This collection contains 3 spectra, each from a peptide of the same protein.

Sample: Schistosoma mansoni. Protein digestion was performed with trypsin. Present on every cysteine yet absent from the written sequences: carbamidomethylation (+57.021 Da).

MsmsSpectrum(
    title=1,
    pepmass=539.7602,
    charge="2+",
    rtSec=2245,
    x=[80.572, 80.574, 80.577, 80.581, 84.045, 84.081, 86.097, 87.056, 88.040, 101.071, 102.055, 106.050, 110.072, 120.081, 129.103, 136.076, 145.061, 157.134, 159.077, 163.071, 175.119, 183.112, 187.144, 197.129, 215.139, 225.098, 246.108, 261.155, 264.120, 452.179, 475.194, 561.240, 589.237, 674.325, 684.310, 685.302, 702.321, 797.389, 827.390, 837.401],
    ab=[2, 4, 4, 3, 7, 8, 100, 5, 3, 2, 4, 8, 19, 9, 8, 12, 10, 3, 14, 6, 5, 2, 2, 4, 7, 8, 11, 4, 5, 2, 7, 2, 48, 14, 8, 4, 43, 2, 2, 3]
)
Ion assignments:
ion	m/z
y1	106.050
y2	163.071
y3	264.120
b2	225.098
b4	475.194
b5	589.237
b6	702.321
y1-H2O	88.040
y2-H2O	145.061
y3-H2O	246.108
y8-NH3	837.401
b6-H2O	684.310
b7-H2O	797.389
a5	561.240
a6	674.325
internal TG	159.077
internal IT-CO	187.144
internal IT-H2O	197.129
internal IT	215.139
internal SSYN	452.179
imm L/I	86.097
imm N	87.056
imm H	110.072
imm Y	136.076
Call: HSSYNIITGS 0.99

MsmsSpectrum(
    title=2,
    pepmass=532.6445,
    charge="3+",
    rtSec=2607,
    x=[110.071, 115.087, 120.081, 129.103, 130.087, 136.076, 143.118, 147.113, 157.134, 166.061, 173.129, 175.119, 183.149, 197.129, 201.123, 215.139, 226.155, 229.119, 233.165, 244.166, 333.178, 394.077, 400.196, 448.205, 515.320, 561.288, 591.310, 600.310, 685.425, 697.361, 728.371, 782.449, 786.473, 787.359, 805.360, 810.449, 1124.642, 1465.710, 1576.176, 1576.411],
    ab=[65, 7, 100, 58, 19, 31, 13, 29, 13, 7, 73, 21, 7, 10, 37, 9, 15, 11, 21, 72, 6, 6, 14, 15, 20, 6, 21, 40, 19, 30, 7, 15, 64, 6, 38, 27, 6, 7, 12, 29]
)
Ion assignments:
ion	m/z
y1	147.113
y2	244.166
y5	515.320
y7	685.425
y8	786.473
b2	201.123
b5	600.310
b6	697.361
b7	810.449
y1-H2O	129.103
y1-NH3	130.087
y2-H2O	226.155
a2	173.129
a7	782.449
internal IT-H2O	197.129
internal IT	215.139
internal QRD	400.196
Call: TVQRDPITGLGTLPK 0.99

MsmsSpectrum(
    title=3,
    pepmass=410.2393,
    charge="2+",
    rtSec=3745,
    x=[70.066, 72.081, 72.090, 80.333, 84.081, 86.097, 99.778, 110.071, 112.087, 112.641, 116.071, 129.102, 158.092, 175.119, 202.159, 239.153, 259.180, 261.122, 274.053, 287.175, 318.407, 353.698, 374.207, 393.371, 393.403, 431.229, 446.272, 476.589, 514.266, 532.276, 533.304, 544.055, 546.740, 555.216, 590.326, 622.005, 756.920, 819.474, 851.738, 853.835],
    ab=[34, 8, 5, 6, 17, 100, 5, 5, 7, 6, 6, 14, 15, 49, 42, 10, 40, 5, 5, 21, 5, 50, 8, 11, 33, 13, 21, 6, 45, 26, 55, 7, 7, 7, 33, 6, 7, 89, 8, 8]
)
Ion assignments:
ion	m/z
y1	175.119
y4	446.272
y5	533.304
b3	287.175
b4	374.207
b6	532.276
y1-NH3	158.092
b6-H2O	514.266
a3	259.180
precursor	819.474
imm K-NH3	84.081
imm L/I	86.097
imm R-NH3	112.087
Call: AKSSTGIR 0.90

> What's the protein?
CLASP_N domain-containing protein (A0A3Q0KPP7).

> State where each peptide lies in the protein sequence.
TVQRDPITGLGTLPK (47-61), AKSSTGIR (168-175), HSSYNIITGS (435-444).

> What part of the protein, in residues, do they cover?
The coverage comes to 33 of 444 residues, or 7%.